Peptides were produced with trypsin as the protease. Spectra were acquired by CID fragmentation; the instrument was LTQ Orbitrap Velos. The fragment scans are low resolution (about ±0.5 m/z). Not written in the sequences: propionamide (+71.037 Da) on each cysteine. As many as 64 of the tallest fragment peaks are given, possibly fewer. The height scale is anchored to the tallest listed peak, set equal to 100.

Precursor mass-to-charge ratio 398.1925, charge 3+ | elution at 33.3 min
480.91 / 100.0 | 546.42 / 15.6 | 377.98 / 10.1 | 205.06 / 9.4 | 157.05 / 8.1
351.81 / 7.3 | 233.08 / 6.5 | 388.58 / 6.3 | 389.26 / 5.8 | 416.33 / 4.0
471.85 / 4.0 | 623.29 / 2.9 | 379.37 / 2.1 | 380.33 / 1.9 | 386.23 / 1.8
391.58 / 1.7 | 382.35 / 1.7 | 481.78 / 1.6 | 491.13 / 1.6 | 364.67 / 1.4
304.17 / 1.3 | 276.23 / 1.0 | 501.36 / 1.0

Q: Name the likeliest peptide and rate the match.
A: TMEELREER 99%

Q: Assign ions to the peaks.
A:
| m/z | ion |
|---|---|
| 157.05 | y1-H2O |
| 205.06 | a2 |
| 233.08 | b2 |
| 351.81 | y5^2+ |
| 471.85 | y7-H2O^2+ |
| 480.91 | y7^2+ |
| 491.13 | b4 |
| 546.42 | y8^2+ |

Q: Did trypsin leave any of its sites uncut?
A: The number of missed sites is 1: after R6.

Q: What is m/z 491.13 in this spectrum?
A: The annotation at m/z 491.13 is b4, which stands for the first 4 residues (TMEE), charge 1+.

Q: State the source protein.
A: Trigger factor (tig, Q180E9), residues 340 to 348.